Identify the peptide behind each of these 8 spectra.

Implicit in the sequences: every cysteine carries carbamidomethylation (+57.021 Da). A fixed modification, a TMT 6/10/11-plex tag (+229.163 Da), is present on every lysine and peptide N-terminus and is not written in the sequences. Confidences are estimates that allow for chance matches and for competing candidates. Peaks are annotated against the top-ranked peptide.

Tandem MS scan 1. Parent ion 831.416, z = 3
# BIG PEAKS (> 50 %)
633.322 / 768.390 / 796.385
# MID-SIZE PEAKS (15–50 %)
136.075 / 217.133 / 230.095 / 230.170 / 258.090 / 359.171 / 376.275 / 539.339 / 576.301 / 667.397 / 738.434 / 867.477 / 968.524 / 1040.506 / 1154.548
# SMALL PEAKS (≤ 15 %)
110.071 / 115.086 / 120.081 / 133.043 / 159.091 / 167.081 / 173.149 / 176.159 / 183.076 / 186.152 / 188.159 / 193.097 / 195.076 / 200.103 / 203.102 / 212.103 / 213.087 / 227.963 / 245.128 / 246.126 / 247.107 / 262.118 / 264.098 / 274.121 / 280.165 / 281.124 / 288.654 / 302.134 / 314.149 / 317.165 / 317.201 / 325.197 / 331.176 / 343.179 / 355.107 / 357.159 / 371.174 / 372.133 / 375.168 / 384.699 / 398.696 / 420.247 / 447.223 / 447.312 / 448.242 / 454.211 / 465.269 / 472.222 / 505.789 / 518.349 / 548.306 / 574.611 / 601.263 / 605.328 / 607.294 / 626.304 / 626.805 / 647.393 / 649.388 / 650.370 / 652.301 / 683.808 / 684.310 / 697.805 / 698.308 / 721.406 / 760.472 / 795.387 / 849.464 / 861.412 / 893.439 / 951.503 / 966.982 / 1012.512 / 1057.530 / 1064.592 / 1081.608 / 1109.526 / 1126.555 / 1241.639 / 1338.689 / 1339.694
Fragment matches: 376.275 = y1 | 539.339 = y2 | 667.397 = y3 | 738.434 = y4 | 867.477 = y5 | 968.524 = y6 | 1081.608 = y7 | 1241.639 = y8 | 1338.689 = y9 | 317.201 = b1 | 448.242 = b2 | 576.301 = b3 | 633.322 = b4 | 796.385 = b5 | 893.439 = b6 | 1040.506 = b7 | 1154.548 = b8 | 649.388 = y3-H2O | 650.370 = y3-NH3 | 721.406 = y4-NH3 | 849.464 = y5-H2O | 951.503 = y6-NH3 | 420.247 = a2 | 548.306 = a3 | 605.328 = a4 | 768.390 = a5 | 1012.512 = a7 | 1126.555 = a8 | 200.103 = internal-AQ | 212.103 = internal-NP | 217.133 = internal-PF-CO | 230.095 = internal-PC-CO | 245.128 = internal-PF | 246.126 = internal-CL-CO | 258.090 = internal-PC | 262.118 = internal-FN | 274.121 = internal-CL | 302.134 = internal-TEA | 357.159 = internal-CLT-H2O | 359.171 = internal-PFN | 371.174 = internal-PCL | 372.133 = internal-NPC | 375.168 = internal-CLT | 472.222 = internal-PCLT | 601.263 = internal-PCLTE | 120.081 = immonium F | 133.043 = immonium C(cam) | 136.075 = immonium Y | 230.170 = tag ion | 1339.694 = y9 M+1
Top candidate: SMQGYPFNPCLTEAQYK
Match confidence: 0.99

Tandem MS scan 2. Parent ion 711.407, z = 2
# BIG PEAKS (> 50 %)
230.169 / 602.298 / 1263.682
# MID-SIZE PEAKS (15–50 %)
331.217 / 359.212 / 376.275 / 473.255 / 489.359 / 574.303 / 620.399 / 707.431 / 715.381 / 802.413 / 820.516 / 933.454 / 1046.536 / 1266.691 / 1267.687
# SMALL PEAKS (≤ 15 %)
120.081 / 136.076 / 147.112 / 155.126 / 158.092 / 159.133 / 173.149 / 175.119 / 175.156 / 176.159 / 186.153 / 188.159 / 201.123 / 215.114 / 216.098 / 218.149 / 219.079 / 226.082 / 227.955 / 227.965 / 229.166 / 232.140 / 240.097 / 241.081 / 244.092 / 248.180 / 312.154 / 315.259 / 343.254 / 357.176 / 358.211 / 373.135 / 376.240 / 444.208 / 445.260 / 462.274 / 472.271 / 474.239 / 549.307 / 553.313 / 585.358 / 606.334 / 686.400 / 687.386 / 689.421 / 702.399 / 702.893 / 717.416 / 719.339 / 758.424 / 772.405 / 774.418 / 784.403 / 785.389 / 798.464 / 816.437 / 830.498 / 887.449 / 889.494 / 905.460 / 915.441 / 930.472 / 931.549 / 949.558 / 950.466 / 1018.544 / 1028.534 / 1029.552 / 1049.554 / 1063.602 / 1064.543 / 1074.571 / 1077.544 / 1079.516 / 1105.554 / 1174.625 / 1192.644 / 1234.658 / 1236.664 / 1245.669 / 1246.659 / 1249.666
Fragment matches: 376.275 = y1 | 489.359 = y2 | 620.399 = y3 | 707.431 = y4 | 820.516 = y5 | 949.558 = y6 | 1063.602 = y7 | 359.212 = b1 | 473.255 = b2 | 602.298 = b3 | 715.381 = b4 | 802.413 = b5 | 933.454 = b6 | 1046.536 = b7 | 689.421 = y4-H2O | 931.549 = y6-H2O | 784.403 = b5-H2O | 785.389 = b5-NH3 | 915.441 = b6-H2O | 1028.534 = b7-H2O | 331.217 = a1 | 445.260 = a2 | 574.303 = a3 | 687.386 = a4 | 774.418 = a5 | 905.460 = a6 | 1018.544 = a7 | 702.399 = precursor-H2O^2 | 702.893 = precursor-NH3^2 | 201.123 = internal-IS | 216.098 = internal-NE-CO | 219.079 = internal-SM | 226.082 = internal-NE-H2O | 244.092 = internal-NE | 357.176 = internal-NEI | 444.208 = internal-NEIS | 230.169 = tag ion
Top candidate: ENEISMLK
Match confidence: 0.99

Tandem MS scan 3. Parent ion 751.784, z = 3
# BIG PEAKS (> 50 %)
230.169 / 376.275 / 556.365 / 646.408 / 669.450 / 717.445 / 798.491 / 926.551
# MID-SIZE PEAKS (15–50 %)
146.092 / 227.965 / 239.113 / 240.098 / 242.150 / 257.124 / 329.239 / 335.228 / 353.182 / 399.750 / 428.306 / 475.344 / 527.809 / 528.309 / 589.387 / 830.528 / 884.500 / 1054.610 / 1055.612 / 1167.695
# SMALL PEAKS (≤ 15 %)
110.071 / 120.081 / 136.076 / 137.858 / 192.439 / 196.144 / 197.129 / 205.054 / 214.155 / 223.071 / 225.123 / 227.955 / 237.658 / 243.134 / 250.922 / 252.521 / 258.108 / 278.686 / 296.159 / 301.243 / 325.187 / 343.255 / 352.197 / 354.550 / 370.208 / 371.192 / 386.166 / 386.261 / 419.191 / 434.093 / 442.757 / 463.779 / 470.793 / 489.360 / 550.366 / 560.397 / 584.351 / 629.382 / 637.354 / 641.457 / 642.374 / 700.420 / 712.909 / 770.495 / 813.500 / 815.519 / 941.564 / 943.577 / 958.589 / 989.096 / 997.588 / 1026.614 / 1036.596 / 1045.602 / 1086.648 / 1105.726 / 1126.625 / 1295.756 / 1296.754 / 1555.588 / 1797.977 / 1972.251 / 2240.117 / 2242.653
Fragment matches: 376.275 = y1 | 475.344 = y2 | 589.387 = y3 | 646.408 = y4 | 717.445 = y5 | 830.528 = y6 | 958.589 = y7 | 1086.648 = y8 | 642.374 = y15^3 | 329.239 = b1 | 428.306 = b2 | 556.365 = b3 | 669.450 = b4 | 798.491 = b5 | 926.551 = b6 | 1054.610 = b7 | 1167.695 = b8 | 1295.756 = b9 | 629.382 = y4-NH3 | 700.420 = y5-NH3 | 813.500 = y6-NH3 | 941.564 = y7-NH3 | 1036.596 = b7-H2O | 301.243 = a1 | 641.457 = a4 | 770.495 = a5 | 1026.614 = a7 | 214.155 = internal-QL-CO | 225.123 = internal-LE-H2O | 240.098 = internal-EQ-H2O | 242.150 = internal-QL | 243.134 = internal-LE | 257.124 = internal-QQ | 258.108 = internal-EQ | 353.182 = internal-QLE-H2O | 370.208 = internal-QQL | 371.192 = internal-QLE | 386.166 = internal-EQQ | 230.169 = tag ion | 1296.754 = b9 M+1
Top candidate: VVQLEQQLQQLAGNVK
Match confidence: 0.99

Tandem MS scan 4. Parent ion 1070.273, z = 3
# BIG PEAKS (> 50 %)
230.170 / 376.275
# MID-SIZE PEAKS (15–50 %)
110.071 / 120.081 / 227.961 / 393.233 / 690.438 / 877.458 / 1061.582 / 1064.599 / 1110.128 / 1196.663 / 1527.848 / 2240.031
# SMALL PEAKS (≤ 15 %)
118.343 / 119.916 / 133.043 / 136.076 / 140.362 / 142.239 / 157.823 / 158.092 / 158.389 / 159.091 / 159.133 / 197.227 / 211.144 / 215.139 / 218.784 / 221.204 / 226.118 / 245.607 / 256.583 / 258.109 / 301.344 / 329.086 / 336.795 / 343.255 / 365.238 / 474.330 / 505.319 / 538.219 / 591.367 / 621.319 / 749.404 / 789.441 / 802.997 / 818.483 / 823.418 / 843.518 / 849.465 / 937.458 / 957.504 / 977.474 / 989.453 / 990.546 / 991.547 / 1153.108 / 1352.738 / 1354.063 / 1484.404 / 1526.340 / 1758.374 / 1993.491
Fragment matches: 376.275 = y1 | 505.319 = y2 | 818.483 = y5 | 1110.128 = y16^2 | 393.233 = b1 | 749.404 = b4 | 877.458 = b5 | 990.546 = b6 | 1061.582 = b7 | 1352.738 = b20^2 | 365.238 = a1 | 849.465 = a5 | 1064.599 = precursor-NH3^3 | 136.076 = immonium Y | 230.170 = tag ion | 991.547 = b6 M+1
Top candidate: YLNEQIATLQSELVSKDEALEK
Match confidence: 0.90

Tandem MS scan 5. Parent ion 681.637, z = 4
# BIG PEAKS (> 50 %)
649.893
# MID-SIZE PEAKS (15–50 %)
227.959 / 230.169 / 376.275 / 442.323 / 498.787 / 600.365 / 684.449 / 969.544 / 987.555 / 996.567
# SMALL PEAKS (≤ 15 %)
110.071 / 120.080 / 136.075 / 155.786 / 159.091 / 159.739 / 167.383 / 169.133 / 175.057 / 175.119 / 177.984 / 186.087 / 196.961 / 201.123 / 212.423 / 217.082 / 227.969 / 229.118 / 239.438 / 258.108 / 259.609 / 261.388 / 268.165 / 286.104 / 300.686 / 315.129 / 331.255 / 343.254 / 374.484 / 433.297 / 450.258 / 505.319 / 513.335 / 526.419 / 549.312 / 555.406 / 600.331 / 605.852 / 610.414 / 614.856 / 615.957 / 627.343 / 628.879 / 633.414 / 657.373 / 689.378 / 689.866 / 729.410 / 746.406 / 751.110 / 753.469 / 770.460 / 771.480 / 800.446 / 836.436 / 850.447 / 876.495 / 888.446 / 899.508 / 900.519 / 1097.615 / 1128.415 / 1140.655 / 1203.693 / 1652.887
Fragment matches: 376.275 = y1 | 513.335 = y2 | 600.365 = y3 | 300.686 = y3^2 | 729.410 = y4 | 800.446 = y5 | 899.508 = y6 | 450.258 = y6^2 | 996.567 = y7 | 498.787 = y7^2 | 1097.615 = y8 | 549.312 = y8^2 | 605.852 = y9^2 | 343.254 = b1 | 442.323 = b2 | 555.406 = b3 | 684.449 = b4 | 771.480 = b5 | 900.519 = b6 | 987.555 = b7 | 753.469 = b5-H2O | 969.544 = b7-H2O | 186.087 = internal-GQ | 201.123 = internal-SL | 217.082 = internal-ES | 229.118 = internal-EV | 258.108 = internal-QE | 268.165 = internal-PVA | 315.129 = internal-GQE | 110.071 = immonium H | 230.169 = tag ion
Top candidate: LVLESESLGQEVITPVAESHK
Match confidence: 0.99

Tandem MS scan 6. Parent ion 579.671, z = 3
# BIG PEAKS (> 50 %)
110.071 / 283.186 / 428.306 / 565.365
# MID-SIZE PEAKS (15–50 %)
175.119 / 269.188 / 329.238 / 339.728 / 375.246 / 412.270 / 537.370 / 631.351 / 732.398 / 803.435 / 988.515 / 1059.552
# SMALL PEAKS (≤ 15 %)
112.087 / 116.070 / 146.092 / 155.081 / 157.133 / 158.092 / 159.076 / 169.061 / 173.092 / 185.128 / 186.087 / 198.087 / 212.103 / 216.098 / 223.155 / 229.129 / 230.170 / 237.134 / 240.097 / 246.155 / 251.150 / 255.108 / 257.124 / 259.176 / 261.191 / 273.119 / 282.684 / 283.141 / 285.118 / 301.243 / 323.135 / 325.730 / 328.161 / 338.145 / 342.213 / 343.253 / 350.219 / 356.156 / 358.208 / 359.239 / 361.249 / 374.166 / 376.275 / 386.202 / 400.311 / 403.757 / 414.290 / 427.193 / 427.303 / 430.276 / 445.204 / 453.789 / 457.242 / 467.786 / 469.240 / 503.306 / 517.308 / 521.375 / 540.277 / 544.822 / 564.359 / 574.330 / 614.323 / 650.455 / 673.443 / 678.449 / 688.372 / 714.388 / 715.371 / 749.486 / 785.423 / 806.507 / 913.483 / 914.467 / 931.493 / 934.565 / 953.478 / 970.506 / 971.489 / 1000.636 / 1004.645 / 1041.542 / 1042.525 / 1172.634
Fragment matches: 175.119 = y1 | 246.155 = y2 | 359.239 = y3 | 430.276 = y4 | 517.308 = y5 | 574.330 = y6 | 631.351 = y7 | 732.398 = y8 | 803.435 = y9 | 931.493 = y10 | 988.515 = y11 | 1059.552 = y12 | 1172.634 = y13 | 329.238 = b1 | 428.306 = b2 | 565.365 = b3 | 283.186 = b3^2 | 678.449 = b4 | 339.728 = b4^2 | 749.486 = b5 | 375.246 = b5^2 | 806.507 = b6 | 403.757 = b6^2 | 934.565 = b7 | 467.786 = b7^2 | 503.306 = b8^2 | 158.092 = y1-NH3 | 229.129 = y2-NH3 | 342.213 = y3-NH3 | 614.323 = y7-NH3 | 714.388 = y8-H2O | 715.371 = y8-NH3 | 785.423 = y9-H2O | 913.483 = y10-H2O | 914.467 = y10-NH3 | 457.242 = y10-H2O^2 | 970.506 = y11-H2O | 971.489 = y11-NH3 | 1041.542 = y12-H2O | 1042.525 = y12-NH3 | 544.822 = b9-H2O^2 | 301.243 = a1 | 400.311 = a2 | 537.370 = a3 | 650.455 = a4 | 155.081 = internal-AT-H2O | 157.133 = internal-LA-CO | 159.076 = internal-TG | 173.092 = internal-AT | 185.128 = internal-LA | 186.087 = internal-GQ | 198.087 = internal-TGG-H2O | 216.098 = internal-TGG | 223.155 = internal-HL-CO | 237.134 = internal-VH | 251.150 = internal-HL | 257.124 = internal-AGQ | 273.119 = internal-GGSA | 328.161 = internal-AGQA | 350.219 = internal-VHL | 110.071 = immonium H | 112.087 = immonium R-NH3 | 230.170 = tag ion
Top candidate: VVHLAGQATGGSALAR
Match confidence: 0.99

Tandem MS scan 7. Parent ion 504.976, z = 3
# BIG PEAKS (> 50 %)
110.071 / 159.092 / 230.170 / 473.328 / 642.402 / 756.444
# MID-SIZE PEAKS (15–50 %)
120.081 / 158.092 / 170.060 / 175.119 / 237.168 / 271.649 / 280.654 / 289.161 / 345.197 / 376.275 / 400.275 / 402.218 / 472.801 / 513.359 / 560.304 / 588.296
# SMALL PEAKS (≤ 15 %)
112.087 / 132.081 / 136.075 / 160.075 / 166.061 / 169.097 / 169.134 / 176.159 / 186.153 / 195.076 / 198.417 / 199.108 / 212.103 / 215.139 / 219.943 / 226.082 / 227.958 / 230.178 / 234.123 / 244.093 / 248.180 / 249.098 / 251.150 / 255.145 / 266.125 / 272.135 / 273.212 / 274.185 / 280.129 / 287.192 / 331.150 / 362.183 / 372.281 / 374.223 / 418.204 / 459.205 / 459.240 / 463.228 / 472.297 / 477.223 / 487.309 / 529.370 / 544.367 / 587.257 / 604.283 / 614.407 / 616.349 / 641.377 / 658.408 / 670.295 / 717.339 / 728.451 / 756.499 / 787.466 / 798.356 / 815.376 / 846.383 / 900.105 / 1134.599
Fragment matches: 376.275 = y1 | 473.328 = y2 | 237.168 = y2^2 | 544.367 = y3 | 658.408 = y4 | 287.192 = b1 | 400.275 = b2 | 513.359 = b3 | 642.402 = b4 | 756.444 = b5 | 641.377 = y4-NH3 | 372.281 = a2 | 614.407 = a4 | 728.451 = a5 | 230.170 = tag ion
Top candidate: GIIENVNAPK
Match confidence: 0.99

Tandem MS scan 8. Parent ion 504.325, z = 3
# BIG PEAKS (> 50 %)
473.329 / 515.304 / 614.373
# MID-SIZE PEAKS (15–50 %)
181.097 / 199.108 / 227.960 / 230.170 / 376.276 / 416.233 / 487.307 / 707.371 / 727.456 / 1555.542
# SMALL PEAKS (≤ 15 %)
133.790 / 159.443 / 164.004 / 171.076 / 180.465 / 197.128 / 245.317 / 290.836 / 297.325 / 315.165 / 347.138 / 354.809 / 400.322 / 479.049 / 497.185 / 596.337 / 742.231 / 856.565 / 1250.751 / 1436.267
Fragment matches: 376.276 = y1 | 473.329 = y2 | 416.233 = b2 | 515.304 = b3 | 614.373 = b4 | 727.456 = b5 | 487.307 = a3 | 181.097 = internal-PT-H2O | 199.108 = internal-PT | 230.170 = tag ion
Top candidate: ADVVLPTIPK
Match confidence: 0.99

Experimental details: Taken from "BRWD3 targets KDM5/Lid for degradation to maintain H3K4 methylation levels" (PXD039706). The sample derives from Drosophila melanogaster. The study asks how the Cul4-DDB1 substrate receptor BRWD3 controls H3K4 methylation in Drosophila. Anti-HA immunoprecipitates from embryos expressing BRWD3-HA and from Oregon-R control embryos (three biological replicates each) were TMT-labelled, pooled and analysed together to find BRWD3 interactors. Sample details: material: embryos; time: 18-24 h after egg laying; extract: anti-HA immunoprecipitation; mixed conditions: BRWD3-HA IP and Oregon-R control IP, 3 replicates each. Digestion of the proteins employed trypsin. MS/MS on Orbitrap Fusion, fragmentation by HCD.